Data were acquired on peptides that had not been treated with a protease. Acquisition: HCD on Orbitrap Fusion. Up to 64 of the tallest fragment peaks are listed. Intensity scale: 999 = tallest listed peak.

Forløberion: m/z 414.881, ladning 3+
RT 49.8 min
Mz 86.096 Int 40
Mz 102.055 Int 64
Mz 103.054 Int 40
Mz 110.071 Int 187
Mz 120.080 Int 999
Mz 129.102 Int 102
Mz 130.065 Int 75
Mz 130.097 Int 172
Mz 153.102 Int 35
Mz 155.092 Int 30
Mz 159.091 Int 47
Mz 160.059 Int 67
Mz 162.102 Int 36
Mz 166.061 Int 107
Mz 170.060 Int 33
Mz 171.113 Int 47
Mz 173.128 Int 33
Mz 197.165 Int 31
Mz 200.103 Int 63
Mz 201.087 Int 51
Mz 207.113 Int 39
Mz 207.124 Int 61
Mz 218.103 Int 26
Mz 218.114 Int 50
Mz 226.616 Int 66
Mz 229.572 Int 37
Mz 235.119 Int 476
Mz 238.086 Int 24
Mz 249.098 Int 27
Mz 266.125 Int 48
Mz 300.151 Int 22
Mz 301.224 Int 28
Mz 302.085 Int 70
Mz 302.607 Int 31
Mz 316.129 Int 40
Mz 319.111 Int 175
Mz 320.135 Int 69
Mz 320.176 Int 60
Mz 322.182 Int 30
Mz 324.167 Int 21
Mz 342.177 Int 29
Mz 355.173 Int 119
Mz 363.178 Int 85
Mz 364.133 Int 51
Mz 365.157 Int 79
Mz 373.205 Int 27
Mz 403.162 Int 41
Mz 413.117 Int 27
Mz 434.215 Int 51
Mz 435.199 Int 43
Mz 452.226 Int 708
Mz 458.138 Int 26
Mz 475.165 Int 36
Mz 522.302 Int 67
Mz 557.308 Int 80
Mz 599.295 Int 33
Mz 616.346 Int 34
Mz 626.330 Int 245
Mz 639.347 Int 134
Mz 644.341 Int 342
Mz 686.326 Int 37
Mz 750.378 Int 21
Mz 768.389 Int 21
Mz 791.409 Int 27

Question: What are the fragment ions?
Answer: 218.114 (y2), 355.173 (y3), 452.226 (y4), 226.616 (y4 2+), 599.295 (y5), 300.151 (y5 2+), 686.326 (y6), 557.308 (b4), 644.341 (b5), 791.409 (b6), 200.103 (y2-H2O), 201.087 (y2-NH3), 434.215 (y4-H2O), 435.199 (y4-NH3), 218.103 (y4-NH3 2+), 626.330 (b5-H2O), 616.346 (a5), 207.124 (int(PH-CO)), 235.119 (int(PH)), 266.125 (int(HQ)), 316.129 (int(WE)), 363.178 (int(PHQ)), 403.162 (int(WES)), 86.096 (imm(L/I)), 102.055 (imm(E)), 110.071 (imm(H)), 120.080 (imm(F)), 159.091 (imm(W))

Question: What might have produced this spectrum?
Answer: KIWESFPHQA (99%)

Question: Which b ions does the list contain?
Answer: b4, b5 and b6.